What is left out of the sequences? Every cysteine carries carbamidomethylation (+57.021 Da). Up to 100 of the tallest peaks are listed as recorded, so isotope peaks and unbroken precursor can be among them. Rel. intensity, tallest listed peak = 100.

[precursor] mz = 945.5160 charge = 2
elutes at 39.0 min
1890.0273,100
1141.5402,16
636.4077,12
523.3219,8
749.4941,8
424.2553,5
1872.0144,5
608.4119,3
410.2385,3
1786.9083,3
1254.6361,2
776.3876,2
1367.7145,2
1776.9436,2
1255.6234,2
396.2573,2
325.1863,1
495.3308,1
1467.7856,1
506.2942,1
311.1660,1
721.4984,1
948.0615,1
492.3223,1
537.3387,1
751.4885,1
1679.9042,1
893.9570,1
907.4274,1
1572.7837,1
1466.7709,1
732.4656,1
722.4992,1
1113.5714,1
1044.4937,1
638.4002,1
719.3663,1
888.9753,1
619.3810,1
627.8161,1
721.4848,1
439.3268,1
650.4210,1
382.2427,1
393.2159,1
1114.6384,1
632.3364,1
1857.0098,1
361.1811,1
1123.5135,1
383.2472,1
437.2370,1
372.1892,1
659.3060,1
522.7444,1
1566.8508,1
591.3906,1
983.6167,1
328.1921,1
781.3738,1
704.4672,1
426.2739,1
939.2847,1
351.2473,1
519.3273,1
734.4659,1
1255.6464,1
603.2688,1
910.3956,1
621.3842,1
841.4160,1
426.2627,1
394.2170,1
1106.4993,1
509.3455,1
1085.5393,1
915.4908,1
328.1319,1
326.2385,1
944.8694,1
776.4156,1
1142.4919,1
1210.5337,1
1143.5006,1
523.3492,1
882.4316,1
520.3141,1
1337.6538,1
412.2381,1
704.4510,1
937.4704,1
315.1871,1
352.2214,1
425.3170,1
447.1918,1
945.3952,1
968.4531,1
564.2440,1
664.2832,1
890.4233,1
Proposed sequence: LPNVVLLPHMGSATVEGR (confidence 0.99)
Molecular formula: C83H140N24O24S; Monoisotopic mass: 1889.0193 Da; Bond coverage: 13 of 17; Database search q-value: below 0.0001; From protein: Gluconate 2-dehydrogenase/glyoxylate reductase/hydroxypyruvate reductase (CCNA_03838, A0A0H3CE75); Position in protein: 282-299; Measured neutral mass: 1889.017 Da; Residues whose order the peaks leave open: A13-V15, E16-R18
Interpreted peaks: [(361.1811, "y3"), (632.3364, "y6"), (719.3663, "y7"), (776.3876, "y8"), (907.4274, "y9"), (1044.4937, "y10"), (522.7444, "y10++"), (1141.5402, "y11"), (1254.6361, "y12"), (627.8161, "y12++"), (1367.7145, "y13"), (1466.7709, "y14"), (1679.9042, "y16"), (1776.9436, "y17"), (888.9753, "y17++"), (325.1863, "b3"), (424.2553, "b4"), (523.3219, "b5"), (636.4077, "b6"), (749.4941, "b7"), (983.6167, "b9"), (1114.6384, "b10"), (1123.5135, "y11-H2O"), (506.2942, "b5-NH3"), (619.3810, "b6-NH3"), (732.4656, "b7-NH3"), (396.2573, "a4"), (495.3308, "a5"), (608.4119, "a6"), (721.4984, "a7"), (1890.0273, "p"), (410.2385, "int. PNVV"), (426.2739, "int. NVVL"), (722.4992, "a7 isotope"), (1255.6464, "y12 isotope"), (1467.7856, "y14 isotope")]

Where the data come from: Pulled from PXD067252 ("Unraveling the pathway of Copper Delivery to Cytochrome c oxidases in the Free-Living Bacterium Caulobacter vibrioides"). The sample under study is from Caulobacter vibrioides NA1000. The sample: strain: NA1000; material: whole cells. Proteins were proteolysed with trypsin. Recorded on timsTOF Pro.